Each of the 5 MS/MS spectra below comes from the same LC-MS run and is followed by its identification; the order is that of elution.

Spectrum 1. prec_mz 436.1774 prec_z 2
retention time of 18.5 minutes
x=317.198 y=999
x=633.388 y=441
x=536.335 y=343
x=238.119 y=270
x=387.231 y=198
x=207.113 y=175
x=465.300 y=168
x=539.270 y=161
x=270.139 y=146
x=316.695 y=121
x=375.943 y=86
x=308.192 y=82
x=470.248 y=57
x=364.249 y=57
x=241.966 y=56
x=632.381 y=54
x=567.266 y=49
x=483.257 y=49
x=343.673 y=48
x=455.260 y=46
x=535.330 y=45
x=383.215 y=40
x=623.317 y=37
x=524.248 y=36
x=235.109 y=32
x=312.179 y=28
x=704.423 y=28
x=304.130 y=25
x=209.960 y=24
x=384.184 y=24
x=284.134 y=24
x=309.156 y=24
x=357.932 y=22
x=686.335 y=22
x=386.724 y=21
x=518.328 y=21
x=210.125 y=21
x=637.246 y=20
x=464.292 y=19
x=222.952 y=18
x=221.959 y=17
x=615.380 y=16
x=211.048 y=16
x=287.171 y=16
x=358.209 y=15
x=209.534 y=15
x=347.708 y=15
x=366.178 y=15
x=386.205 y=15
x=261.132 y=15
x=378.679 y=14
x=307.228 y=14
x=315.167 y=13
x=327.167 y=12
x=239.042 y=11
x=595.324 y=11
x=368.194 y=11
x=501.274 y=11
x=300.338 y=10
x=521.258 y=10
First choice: SFS[+79.9663]SAHR [98%]
Interpreted peaks:
* 207.113 = a2
* 235.109 = b2
* 270.139 = y5-H3PO4++
* 304.130 = b3-H3PO4
* 312.179 = y2
* 343.673 = y6-H3PO4++
* 383.215 = y3
* 470.248 = y4
* 539.270 = y5-H3PO4
* 637.246 = y5
* 686.335 = y6-H3PO4

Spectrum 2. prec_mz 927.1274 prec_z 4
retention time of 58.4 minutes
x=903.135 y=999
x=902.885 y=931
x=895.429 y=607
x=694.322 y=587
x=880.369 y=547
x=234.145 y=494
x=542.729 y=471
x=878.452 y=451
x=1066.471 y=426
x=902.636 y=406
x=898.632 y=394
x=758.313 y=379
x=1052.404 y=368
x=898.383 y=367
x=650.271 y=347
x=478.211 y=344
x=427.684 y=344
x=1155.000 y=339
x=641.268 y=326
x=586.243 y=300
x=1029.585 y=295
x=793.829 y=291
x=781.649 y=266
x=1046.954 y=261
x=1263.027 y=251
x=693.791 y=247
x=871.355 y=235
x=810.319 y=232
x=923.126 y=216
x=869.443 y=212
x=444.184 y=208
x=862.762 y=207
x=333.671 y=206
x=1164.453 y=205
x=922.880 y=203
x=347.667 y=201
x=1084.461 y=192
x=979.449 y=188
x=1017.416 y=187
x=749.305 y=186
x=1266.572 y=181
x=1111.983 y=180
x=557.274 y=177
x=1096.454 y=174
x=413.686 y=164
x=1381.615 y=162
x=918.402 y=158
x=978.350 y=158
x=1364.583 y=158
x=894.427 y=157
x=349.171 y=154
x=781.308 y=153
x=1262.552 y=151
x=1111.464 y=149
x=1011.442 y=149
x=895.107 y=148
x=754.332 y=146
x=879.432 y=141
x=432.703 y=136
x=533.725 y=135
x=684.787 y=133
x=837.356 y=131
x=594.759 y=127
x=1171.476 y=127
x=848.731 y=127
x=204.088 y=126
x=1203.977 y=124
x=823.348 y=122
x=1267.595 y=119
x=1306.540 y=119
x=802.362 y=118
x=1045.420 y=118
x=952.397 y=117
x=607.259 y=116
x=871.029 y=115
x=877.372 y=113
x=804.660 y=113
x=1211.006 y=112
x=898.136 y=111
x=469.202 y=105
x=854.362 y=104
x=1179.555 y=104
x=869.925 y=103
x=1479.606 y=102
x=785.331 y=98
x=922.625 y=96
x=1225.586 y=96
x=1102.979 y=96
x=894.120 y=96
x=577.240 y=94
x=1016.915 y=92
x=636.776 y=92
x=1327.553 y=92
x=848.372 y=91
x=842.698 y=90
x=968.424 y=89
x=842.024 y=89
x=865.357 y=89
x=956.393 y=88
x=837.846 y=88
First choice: GDRDLHC[+57.0215]TESQSEASTEEGHDSLSVGS[+79.9663]FEEDSK [95%]
Interpreted peaks:
* 234.145 = y2
* 347.667 = b6++
* 349.171 = y3
* 427.684 = b7++
* 444.184 = b4
* 469.202 = b8-H2O++
* 478.211 = y4
* 533.725 = b9-H2O++
* 542.729 = b9++
* 557.274 = b5
* 577.240 = b10-H2O++
* 586.243 = b10++
* 607.259 = y5
* 641.268 = b11-H2O++
* 650.271 = b11++
* 684.787 = b12-H2O++
* 693.791 = b12++
* 694.322 = b6
* 749.305 = b13-H2O++
* 754.332 = y6
* 758.313 = b13++
* 781.308 = b21+++
* 781.649 = b21+++ isotope
* 793.829 = b14++
* 810.319 = b22+++
* 823.348 = y7-H3PO4
* 837.356 = b15++
* 854.362 = b7
* 880.369 = y8-H3PO4
* 902.636 = p-H3PO4++++
* 902.885 = p-H3PO4++++ isotope
* 903.135 = p-H3PO4++++ 2nd isotope
* 922.625 = p-H2O++++
* 922.880 = p-NH3++++
* 923.126 = p-NH3++++ isotope
* 952.397 = b17++
* 978.350 = y8
* 979.449 = y9-H3PO4
* 1011.442 = y19-H3PO4++
* 1016.915 = b18++
* 1017.416 = b18++ isotope
* 1045.420 = b19++
* 1046.954 = y20-H3PO4++
* 1066.471 = y10-H3PO4
* 1084.461 = b9
* 1111.464 = y21-H3PO4++
* 1155.000 = y22-H3PO4++
* 1164.453 = y10
* 1171.476 = b10
* 1179.555 = y11-H3PO4
* 1203.977 = y22++
* 1262.552 = y24-H3PO4++
* 1263.027 = b23-NH3++
* 1266.572 = y12-H3PO4
* 1306.540 = b24-NH3++
* 1364.583 = y12
* 1381.615 = y13-H3PO4
* 1479.606 = y13

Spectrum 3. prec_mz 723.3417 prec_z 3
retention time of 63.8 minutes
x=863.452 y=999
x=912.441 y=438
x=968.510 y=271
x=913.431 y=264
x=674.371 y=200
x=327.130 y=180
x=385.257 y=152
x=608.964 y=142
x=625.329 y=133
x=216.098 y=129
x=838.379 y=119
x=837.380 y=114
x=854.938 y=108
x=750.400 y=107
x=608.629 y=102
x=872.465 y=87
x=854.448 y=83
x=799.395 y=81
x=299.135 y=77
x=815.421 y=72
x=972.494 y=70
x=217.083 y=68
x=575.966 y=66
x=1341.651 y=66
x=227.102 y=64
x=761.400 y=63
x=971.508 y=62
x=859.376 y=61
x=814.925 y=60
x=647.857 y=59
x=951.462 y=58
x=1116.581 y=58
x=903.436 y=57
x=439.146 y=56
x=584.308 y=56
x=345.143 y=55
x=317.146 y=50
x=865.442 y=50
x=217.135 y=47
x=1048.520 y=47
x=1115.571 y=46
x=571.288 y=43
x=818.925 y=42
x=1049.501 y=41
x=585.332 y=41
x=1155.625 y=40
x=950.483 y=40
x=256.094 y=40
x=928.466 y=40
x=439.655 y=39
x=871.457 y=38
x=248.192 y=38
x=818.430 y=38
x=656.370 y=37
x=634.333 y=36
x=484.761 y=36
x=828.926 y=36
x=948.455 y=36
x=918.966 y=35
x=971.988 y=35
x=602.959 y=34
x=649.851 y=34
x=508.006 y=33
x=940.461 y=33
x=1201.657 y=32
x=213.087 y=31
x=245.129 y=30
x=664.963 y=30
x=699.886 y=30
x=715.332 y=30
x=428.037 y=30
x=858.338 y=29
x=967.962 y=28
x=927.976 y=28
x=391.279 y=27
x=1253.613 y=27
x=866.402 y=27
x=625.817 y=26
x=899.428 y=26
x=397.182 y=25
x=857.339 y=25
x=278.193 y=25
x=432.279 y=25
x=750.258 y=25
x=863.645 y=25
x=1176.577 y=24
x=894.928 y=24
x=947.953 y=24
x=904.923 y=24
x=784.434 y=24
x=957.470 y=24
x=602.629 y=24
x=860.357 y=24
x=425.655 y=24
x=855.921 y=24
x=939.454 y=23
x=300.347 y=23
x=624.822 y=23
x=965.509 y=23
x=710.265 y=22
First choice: AGSEPETSRPSPLGSYS[+79.9663]PIR [90%] or AGSEPETSRPSPLGS[+79.9663]YSPIR [10%]
Interpreted peaks (top candidate):
* 216.098 = b3
* 317.146 = a4
* 327.130 = b4-H2O
* 345.143 = b4
* 385.257 = y3
* 571.288 = internal PETSR
* 656.370 = y12-H3PO4++
* 699.886 = y13-H3PO4++
* 715.332 = y5
* 750.400 = y14-H3PO4++
* 761.400 = y7-H3PO4
* 799.395 = y14++
* 814.925 = y15-H3PO4++
* 815.421 = y15-H3PO4++ isotope
* 859.376 = y7
* 863.452 = y16-H3PO4++
* 903.436 = y16-H2O++
* 912.441 = y16++
* 927.976 = y17-H3PO4++
* 948.455 = b19-H3PO4++
* 967.962 = y17-H2O++
* 971.508 = y18-H3PO4++
* 1155.625 = y11-H3PO4
* 1253.613 = y11

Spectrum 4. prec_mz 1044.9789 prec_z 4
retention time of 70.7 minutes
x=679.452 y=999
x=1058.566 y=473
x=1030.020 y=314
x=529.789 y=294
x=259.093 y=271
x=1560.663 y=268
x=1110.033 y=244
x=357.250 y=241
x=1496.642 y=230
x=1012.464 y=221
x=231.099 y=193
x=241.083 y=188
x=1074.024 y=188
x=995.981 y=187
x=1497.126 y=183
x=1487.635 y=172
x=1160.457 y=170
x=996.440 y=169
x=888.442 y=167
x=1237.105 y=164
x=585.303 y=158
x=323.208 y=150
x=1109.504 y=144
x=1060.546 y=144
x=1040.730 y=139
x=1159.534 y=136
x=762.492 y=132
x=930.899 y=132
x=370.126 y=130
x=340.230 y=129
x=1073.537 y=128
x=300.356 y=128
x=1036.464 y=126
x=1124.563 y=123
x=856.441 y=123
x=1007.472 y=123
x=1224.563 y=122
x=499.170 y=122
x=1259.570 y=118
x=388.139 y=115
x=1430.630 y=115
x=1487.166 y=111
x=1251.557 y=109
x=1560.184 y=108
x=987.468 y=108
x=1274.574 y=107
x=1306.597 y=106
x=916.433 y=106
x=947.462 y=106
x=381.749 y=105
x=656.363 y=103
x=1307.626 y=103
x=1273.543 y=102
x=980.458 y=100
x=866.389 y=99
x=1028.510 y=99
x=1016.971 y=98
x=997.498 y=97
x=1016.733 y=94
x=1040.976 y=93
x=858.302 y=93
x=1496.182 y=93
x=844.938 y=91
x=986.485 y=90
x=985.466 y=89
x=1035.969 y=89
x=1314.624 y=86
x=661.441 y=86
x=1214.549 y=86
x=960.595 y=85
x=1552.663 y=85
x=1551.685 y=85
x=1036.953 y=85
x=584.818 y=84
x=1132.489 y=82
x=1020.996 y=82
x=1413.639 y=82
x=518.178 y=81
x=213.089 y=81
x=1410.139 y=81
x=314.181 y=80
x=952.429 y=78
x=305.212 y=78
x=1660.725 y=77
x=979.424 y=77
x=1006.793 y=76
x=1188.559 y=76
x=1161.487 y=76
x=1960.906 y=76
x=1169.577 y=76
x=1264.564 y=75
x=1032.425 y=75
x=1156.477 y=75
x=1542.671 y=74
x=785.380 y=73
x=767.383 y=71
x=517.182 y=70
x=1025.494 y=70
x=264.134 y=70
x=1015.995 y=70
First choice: EEEEEETPKESLTEAEVATEKEGEDGDQPTT[+79.9663]PPKPLK [90%]
Interpreted peaks:
* 231.099 = a2
* 241.083 = b2-H2O
* 259.093 = b2
* 323.208 = internal PPK
* 340.230 = y6++
* 357.250 = y3
* 370.126 = b3-H2O
* 381.749 = y7-H3PO4++
* 388.139 = b3
* 499.170 = b4-H2O
* 517.182 = b4
* 529.789 = y9++
* 584.818 = y10-H2O++
* 585.303 = y10-NH3++
* 656.363 = internal PKESLT
* 679.452 = y6
* 762.492 = y7-H3PO4
* 858.302 = b7-H2O
* 866.389 = b15++
* 916.433 = y25+++
* 930.899 = b16++
* 960.595 = y9-H3PO4
* 980.458 = y35++++
* 1040.730 = p-NH3++++
* 1040.976 = p-NH3++++ isotope
* 1058.566 = y9
* 1060.546 = y20-H3PO4++
* 1074.024 = y19++
* 1109.504 = y20++
* 1214.549 = y22-H2O++
* 1259.570 = b22++
* 1306.597 = b35+++
* 1314.624 = y24-H2O++
* 1410.139 = b25++
* 1430.630 = b12
* 1487.166 = b27-H2O++
* 1487.635 = b27-NH3++
* 1551.685 = b28-NH3++
* 1560.184 = b28++
* 1660.725 = b14

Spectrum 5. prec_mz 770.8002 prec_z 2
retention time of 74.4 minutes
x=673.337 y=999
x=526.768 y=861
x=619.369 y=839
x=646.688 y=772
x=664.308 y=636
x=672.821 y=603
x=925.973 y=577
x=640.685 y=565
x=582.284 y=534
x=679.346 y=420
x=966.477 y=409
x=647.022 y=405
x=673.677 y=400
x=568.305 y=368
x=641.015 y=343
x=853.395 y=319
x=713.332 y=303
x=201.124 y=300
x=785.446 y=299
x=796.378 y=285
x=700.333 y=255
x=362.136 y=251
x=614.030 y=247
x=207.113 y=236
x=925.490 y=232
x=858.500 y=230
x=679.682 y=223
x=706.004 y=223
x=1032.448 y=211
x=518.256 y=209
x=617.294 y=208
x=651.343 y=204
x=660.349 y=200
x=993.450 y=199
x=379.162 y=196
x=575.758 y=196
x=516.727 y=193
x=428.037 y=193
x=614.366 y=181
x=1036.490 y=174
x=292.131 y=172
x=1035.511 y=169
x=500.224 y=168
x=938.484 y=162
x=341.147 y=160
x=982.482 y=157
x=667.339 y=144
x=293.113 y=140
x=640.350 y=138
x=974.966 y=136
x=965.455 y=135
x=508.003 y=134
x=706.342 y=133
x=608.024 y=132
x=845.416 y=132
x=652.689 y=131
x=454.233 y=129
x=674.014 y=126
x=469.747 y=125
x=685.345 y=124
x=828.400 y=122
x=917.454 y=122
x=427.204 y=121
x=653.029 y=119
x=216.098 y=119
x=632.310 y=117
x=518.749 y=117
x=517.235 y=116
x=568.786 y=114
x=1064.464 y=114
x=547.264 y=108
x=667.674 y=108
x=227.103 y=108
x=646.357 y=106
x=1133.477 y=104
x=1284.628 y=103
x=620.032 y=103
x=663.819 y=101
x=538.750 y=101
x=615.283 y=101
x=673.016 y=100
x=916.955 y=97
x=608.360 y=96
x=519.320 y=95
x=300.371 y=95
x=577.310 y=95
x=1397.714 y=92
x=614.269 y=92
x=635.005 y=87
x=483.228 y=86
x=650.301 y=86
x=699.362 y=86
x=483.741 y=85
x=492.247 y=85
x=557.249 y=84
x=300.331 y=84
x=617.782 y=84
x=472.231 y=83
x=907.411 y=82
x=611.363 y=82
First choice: AYQHGGVT[+79.9663]GLS[+79.9663]QY [90%]
Interpreted peaks:
* 207.113 = a2
* 292.131 = y2-H2O
* 293.113 = y2-NH3
* 379.162 = y3-H3PO4
* 427.204 = b9-H3PO4++
* 472.231 = a4
* 483.741 = b10-H3PO4++
* 492.247 = y4-H3PO4
* 500.224 = b4
* 557.249 = b5
* 614.269 = b6
* 685.345 = a7
* 713.332 = b7
* 796.378 = b8-H3PO4
* 853.395 = b9-H3PO4
* 966.477 = b10-H3PO4
* 1064.464 = b10
* 1133.477 = b11-H3PO4

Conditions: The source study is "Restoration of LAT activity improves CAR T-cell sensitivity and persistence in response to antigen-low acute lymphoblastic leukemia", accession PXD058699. The sample originates from Homo sapiens. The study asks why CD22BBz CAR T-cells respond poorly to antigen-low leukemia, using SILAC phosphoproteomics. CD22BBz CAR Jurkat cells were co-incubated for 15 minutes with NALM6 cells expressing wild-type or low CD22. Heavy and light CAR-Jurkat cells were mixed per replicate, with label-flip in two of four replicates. The protein sample was treated with trypsin for digestion. These are HCD spectra acquired on Q Exactive HF-X.